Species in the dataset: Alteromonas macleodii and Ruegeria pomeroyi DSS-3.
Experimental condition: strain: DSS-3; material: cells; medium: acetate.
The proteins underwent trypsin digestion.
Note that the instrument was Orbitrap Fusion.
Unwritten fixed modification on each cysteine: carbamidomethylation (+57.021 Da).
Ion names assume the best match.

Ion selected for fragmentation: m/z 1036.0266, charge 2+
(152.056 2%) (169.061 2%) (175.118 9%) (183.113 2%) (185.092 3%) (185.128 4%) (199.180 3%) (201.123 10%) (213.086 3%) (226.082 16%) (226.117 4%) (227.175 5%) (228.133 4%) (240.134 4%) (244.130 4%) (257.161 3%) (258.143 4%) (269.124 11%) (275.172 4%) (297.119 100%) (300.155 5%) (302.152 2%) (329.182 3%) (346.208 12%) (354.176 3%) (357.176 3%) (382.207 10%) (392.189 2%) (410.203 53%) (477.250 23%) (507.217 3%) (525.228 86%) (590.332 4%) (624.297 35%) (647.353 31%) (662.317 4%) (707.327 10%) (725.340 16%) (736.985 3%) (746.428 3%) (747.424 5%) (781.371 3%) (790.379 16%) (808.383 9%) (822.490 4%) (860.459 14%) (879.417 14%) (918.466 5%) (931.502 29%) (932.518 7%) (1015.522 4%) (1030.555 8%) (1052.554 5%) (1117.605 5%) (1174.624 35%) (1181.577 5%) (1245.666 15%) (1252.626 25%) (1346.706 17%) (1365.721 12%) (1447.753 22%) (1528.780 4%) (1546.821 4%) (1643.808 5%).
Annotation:
175.118 → y1
183.113 → b2-H2O
201.123 → b2
240.134 → b3-H2O
258.143 → b3
822.490 → y8
1052.554 → y10
1181.577 → y11
1252.626 → y12
1365.721 → y13
1528.780 → y14
1643.808 → y15
Potential peptides: {"LSGVADYLAEDDAHALALAR": "fairly high, 90%"}
Chemical formula: C90H143N25O31; Theoretical neutral mass: 2070.0382 Da; Precursor error: +0.2 ppm; Explained intensity: 11%; Bond coverage: 10 of 19; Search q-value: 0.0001; From protein: Methylcrotonyl-CoA carboxylase, beta subunit (mccB, Q5LPQ8); Position in protein: 240-259; Organism: Ruegeria pomeroyi